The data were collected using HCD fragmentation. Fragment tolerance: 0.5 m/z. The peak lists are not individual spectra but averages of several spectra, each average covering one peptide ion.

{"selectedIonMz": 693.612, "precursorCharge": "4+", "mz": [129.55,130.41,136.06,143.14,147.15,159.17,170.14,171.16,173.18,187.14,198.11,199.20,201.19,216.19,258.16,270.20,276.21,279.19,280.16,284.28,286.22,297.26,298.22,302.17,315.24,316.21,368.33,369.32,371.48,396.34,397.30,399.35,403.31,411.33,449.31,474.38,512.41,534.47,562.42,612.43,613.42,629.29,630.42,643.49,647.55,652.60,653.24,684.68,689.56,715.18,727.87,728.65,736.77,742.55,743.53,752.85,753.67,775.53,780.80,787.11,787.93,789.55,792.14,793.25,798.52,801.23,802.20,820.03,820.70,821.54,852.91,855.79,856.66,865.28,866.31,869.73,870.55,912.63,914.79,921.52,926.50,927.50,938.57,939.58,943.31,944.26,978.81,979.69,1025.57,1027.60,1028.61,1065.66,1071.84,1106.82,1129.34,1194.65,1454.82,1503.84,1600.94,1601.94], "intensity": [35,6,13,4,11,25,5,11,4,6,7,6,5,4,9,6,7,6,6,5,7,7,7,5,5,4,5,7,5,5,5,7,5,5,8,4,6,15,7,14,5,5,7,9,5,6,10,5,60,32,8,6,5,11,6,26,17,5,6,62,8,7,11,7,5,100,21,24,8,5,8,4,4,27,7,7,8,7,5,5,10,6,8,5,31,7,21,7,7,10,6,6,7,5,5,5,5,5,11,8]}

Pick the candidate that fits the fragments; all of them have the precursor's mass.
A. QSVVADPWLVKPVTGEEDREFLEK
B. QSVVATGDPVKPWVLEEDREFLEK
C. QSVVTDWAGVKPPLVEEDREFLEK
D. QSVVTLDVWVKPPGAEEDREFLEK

C, sequence QSVVTDWAGVKPPLVEEDREFLEK. Counting the matched b and y ions gives 15 for A, 15 for B, 30 for C and 20 for D.

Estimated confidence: 0.99
Identified fragments:
ion	m/z
y1	147.15
immonium W	159.17
b2-H2O	198.11
b2	216.19
y2-H2O or b5²⁺	258.16
y2	276.21
b3	315.24
b4-NH3	397.30
y13³⁺	534.47
b6-H2O	612.43
b6-H2O iso1	613.42
b6	630.42
y18³⁺	715.18
y12²⁺	752.85
y20³⁺	787.11
y13-H2O²⁺	792.14
y13²⁺	801.23
y21³⁺	820.03
y22³⁺	852.91
y14²⁺	865.28
y15²⁺	914.79
b9-H2O	926.50
y16²⁺	943.31
y17²⁺	978.81
b10-H2O	1025.57
y8	1065.66
y18²⁺	1071.84
y19²⁺	1129.34
y9	1194.65
y12	1503.84
y13	1600.94
y13 iso1	1601.94